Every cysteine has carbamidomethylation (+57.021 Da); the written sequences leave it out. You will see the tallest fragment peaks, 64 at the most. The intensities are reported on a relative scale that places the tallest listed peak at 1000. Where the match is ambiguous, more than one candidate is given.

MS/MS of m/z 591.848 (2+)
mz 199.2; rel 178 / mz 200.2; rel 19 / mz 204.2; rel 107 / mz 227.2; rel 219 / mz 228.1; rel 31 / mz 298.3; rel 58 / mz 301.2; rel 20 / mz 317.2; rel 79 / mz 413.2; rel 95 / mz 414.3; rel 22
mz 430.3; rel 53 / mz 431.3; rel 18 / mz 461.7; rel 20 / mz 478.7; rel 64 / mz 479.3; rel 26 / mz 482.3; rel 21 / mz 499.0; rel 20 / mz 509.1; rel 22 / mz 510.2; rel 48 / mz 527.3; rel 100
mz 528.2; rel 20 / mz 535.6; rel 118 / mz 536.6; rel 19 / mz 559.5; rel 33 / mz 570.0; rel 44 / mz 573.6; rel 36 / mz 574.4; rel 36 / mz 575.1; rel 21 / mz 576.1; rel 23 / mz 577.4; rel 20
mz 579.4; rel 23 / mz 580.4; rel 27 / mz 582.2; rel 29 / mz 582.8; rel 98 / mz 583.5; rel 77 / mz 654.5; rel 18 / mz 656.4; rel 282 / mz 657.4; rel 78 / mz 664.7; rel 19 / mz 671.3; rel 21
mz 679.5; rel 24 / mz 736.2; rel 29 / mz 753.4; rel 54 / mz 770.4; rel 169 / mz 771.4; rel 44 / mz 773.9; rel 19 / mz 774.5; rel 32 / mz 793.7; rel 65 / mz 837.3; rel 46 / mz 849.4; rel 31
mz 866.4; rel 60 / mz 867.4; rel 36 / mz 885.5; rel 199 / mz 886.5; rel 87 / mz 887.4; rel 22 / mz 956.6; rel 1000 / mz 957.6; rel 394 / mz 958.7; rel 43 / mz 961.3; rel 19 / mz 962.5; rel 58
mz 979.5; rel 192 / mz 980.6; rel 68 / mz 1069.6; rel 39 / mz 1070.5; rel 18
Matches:
#1 LLADNPELIGK | 75%
#2 LLADNPELLGK | 20%
Measured neutral mass: 1181.681 Da
Assignments, assuming the first: 204.2 y(2), 317.2 y(3), 430.3 y(4), 559.5 y(5), 656.4 y(6), 770.4 y(7), 885.5 y(8), 956.6 y(9), 1069.6 y(10), 535.6 y(10)²⁺, 227.2 b(2), 298.3 b(3), 413.2 b(4), 527.3 b(5), 866.4 b(8), 979.5 b(9), 510.2 b(5)-NH3, 849.4 b(8)-NH3, 962.5 b(9)-NH3, 199.2 a(2), 582.8 precursor-H2O²⁺, 414.3 b(4)+i, 431.3 y(4)+i, 528.2 b(5)+i, 657.4 y(6)+i, 771.4 y(7)+i, 886.5 y(8)+i, 957.6 y(9)+i, 980.6 b(9)+i, 1070.5 y(10)+i

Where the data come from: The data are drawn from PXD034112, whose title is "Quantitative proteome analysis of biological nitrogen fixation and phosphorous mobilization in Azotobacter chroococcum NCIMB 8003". Experimental condition: organism: Azotobacter chroococcum; strain: NCIMB 8003; material: cells. The digest was prepared with trypsin. How were the spectra acquired? On Orbitrap Fusion, using CID. Fragment m/z values are accurate only to about 0.5.